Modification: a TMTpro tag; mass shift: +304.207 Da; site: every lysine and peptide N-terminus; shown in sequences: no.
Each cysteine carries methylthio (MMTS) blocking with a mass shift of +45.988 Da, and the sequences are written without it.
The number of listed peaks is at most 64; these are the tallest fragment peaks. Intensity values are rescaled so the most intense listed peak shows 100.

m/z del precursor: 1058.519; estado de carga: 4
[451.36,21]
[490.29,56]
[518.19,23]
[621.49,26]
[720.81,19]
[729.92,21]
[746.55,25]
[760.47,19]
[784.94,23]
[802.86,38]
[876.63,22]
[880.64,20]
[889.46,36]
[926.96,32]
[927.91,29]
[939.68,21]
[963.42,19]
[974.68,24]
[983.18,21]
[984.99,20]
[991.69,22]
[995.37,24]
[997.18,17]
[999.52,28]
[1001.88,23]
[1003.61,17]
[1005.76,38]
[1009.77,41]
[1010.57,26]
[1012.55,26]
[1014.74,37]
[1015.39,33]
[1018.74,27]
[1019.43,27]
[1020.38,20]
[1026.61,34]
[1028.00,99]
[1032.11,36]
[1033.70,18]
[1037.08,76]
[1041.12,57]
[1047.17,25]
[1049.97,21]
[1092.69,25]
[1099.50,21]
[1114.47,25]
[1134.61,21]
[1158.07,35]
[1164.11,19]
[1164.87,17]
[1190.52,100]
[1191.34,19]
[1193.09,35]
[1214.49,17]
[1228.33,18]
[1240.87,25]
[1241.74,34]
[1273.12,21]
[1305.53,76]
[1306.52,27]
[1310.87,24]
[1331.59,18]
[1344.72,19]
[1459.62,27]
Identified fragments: 490.29 (b2); 518.19 (y4); 760.47 (y6); 880.64 (b6); 889.46 (y7); 1009.77 (y17^2); 1092.69 (b8); 1190.52 (y20^2); 1214.49 (b20^2); 1240.87 (y21^2); 1305.53 (y22^2); 1344.72 (y10); 1459.62 (y11)
Best candidate: ANPPPVLVNTDSLETPTYVN(deam)GTDADYEYEEITLER - 60%; or ANPPPVLVNTDSLETPTYVNGTDADYEYEEITLER selected as M+1 - 10%
The extra dalton could be deamidation or an isotope peak.
Precursor neutral mass: 4230.047 Da

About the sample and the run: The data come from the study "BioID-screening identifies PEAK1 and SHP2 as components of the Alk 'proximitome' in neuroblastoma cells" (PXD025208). Origin (species): Homo sapiens. The study used BioID proximity labelling to identify proteins near the receptor tyrosine kinase ALK in neuroblastoma cells. Cells expressing inducible ALK-BirA* fusions were stimulated with ALKAL ligands with or without the ALK inhibitor lorlatinib. Biotinylated proteins were pulled down and quantified by TMT multiplexing. Recorded for this sample: strain: neuroblastoma cell line expressing inducible ALK-BirA*; material: cells; extract: streptavidin pull-down of biotinylated proteins. Peptides were produced with trypsin as the protease. Note that the data were acquired on Orbitrap Fusion Lumos with CID fragmentation. Fragment tolerance: 0.5 m/z.